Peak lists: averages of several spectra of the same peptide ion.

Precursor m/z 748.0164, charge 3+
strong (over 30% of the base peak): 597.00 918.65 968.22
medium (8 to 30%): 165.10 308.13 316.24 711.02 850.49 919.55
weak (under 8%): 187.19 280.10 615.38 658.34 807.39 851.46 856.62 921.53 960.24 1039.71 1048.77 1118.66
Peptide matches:
1) FC[Carbamidomethyl]VANTELDWRPGTEQYR [90%]
Elemental formula: C98H144N28O31S
Calculated monoisotopic mass: 2241.0273 Da
Share of listed intensity explained: 74%
Cleavages seen: 5 of 17
Stretches of unproven order: F1-C2, A4-E7, L8-D9, W10-R11, P12-R18
Peak identities:
mz,ion
280.10,a2
308.13,b2
597.00,y9++
711.02,y11++
850.49,y7
851.46,y7 13C
918.65,y15++
968.22,y16++

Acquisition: The sample was prepared from Zea mays. Fragmentation = HCD. Fragments were measured at unit resolution, so match them within 0.5 m/z.